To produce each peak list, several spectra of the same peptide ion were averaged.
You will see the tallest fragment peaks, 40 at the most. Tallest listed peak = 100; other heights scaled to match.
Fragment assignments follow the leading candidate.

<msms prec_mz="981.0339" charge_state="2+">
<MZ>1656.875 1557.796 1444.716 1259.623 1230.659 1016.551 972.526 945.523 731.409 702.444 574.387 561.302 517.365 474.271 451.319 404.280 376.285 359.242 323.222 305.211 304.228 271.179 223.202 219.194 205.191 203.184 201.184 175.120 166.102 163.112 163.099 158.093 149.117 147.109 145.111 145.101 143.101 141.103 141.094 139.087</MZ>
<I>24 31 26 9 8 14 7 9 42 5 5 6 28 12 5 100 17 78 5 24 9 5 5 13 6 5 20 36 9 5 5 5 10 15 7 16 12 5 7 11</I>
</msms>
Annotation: 175.120 y1, 359.242 y3, 474.271 y4, 561.302 y5, 731.409 y7, 1259.623 y12, 1444.716 y14, 1557.796 y15, 404.280 b1, 517.365 b2, 574.387 b3, 702.444 b4, 945.523 b6, 1016.551 b7, 1230.659 b9, 158.093 y1-NH3, 271.179 y2-NH3, 1656.875 b14-NH3, 376.285 a1, 972.526 p-NH3^2, 305.211 intact tag
Rank 1: (itraq8)-VIGQNEAVDAVSN(deam)AIR
Probability correct: 99%
Could also be: nothing close
Modified residues: an iTRAQ 8-plex tag on the N-terminus and deamidation on N13; Formula: C76[13C]7H141N24[15N]O29; Calculated monoisotopic mass: 1960.0532 Da; Backbone bonds with an ion: 11 of 15; Source protein: Chaperone protein ClpB (clpB, P63284); Protein positions: 570-585; Taxon: Escherichia coli; Order not shown by the fragments: N5-E6, V8-D9, A10-V11, A14-I15

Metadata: The sample material stems from Escherichia coli. Acquired with HCD fragmentation.